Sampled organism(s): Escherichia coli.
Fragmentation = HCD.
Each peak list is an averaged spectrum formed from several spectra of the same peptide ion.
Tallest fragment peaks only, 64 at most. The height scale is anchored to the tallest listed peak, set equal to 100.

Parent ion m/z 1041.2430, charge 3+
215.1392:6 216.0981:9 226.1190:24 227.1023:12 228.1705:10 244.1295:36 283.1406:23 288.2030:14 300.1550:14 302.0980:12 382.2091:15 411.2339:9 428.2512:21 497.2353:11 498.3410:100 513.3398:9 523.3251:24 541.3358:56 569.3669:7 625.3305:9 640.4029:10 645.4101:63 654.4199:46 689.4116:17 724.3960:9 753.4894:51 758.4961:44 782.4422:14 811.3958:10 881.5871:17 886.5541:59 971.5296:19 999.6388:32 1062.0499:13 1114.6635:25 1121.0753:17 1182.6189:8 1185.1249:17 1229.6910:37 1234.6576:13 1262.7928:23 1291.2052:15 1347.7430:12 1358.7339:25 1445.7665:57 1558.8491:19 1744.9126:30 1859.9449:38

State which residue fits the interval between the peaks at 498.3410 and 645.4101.
It works out to 147.0691, which fits phenylalanine (F) (residue mass 147.0684).

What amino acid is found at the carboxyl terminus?
It is arginine (R).

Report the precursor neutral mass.
3120.707 Da, i.e. (m/z − 1.00728) × 3.

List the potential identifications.
ALDKLIVKPNAVN(deam)GELSEDDIQLFPLLR 0.98

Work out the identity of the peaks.
internal-VK (228.1705), internal-DK (244.1295), internal-PNA (283.1406), y2 (288.2030), b3 (300.1550), internal-N(deam)GE (302.0980), internal-PNAV (382.2091), internal-KPNA (411.2339), b4 (428.2512), internal-PNAVN(deam) (497.2353), y4 (498.3410), a5 (513.3398), b5-H2O (523.3251), b5 (541.3358), y5 (645.4101), b6 (654.4199), b13^2 (689.4116), b7 (753.4894), y6 (758.4961), b15^2 (782.4422), b8 (881.5871), y7 (886.5541), y8 (999.6388), b20^2 (1062.0499), y9 (1114.6635), y20^2 (1121.0753), b22^2 (1182.6189), y21^2 (1185.1249), y10 (1229.6910), y22^2 (1234.6576), b12 (1262.7928), y23^2 (1291.2052), y24^2 (1347.7430), y11 (1358.7339), y12 (1445.7665), y13 (1558.8491), y15 (1744.9126), y16 (1859.9449)

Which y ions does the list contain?
y2, y4, y5, y6, y7, y8, y9, y10, y11, y12, y13, y15, y16, y20, y21, y22, y23 and y24.

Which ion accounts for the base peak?
At m/z 498.3410: y4, corresponding to the last 4 residues (PLLR), charge 1+.

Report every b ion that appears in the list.
b3, b4, b5, b6, b7, b8, b12, b13, b15, b20 and b22.